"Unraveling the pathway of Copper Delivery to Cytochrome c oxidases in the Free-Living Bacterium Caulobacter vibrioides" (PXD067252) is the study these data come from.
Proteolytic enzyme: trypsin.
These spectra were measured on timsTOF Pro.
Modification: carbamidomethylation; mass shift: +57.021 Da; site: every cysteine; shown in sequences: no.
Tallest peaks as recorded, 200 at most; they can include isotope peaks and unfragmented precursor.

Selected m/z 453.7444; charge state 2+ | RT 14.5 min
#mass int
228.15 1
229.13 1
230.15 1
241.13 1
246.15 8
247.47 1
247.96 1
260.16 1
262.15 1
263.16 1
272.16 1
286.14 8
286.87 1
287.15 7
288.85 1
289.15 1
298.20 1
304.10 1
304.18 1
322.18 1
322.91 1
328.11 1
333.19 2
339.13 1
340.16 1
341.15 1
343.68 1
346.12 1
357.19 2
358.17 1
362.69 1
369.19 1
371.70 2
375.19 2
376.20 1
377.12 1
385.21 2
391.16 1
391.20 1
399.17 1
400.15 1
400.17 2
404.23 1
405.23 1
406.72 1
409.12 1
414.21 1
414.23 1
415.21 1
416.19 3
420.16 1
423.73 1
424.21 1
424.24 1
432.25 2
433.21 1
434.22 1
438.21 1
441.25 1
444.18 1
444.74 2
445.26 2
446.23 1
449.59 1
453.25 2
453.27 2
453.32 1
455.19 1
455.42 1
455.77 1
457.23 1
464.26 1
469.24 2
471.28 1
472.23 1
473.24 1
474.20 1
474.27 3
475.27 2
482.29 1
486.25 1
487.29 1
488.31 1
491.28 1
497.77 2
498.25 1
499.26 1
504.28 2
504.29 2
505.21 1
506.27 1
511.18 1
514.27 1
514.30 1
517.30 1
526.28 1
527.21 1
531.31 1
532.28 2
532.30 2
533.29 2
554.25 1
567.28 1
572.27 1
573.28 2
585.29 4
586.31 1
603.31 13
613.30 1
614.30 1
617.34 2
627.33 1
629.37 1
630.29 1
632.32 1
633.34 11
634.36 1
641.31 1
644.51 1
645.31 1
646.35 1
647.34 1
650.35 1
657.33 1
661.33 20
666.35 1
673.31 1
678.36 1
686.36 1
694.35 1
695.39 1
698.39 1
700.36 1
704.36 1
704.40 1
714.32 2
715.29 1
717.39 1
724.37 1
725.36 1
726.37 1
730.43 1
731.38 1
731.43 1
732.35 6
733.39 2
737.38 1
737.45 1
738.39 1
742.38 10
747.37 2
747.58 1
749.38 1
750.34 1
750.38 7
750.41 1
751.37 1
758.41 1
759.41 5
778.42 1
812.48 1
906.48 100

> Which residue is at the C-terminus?
R = arginine.

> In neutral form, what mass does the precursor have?
Using (m/z − 1.00728) × 2, the mass is 905.474 Da.

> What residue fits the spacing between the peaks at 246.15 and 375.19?
Taking the difference yields 129.04, in agreement with glutamate (E), residue mass 129.04.

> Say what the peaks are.
y2-17	229.13
y2	246.15
b2	304.18
y3-18	357.19
y3-17	358.17
y6-17^2+	371.70
y3	375.19
a3	405.23
b3-18	415.21
b3-17	416.19
b3	433.21
parent-18^2+	444.74
y4-17	457.23
y4	474.27
y4 13C	475.27
a4	504.29
b4-18	514.27
b4	532.28
y5-18	585.29
y5	603.31
b5	661.33
a6	704.36
b6	732.35
y6-17	742.38
y6	759.41
parent	906.48

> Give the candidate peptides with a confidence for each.
FREVEAR (99%)

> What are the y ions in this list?
y2, y3, y4, y5 and y6.

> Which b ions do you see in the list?
b2, b3, b4, b5 and b6.

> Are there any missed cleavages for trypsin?
The chain stayed uncut after R2, which makes 1.

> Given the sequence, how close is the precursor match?
Expected m/z 453.7432; deviation +2.6 ppm.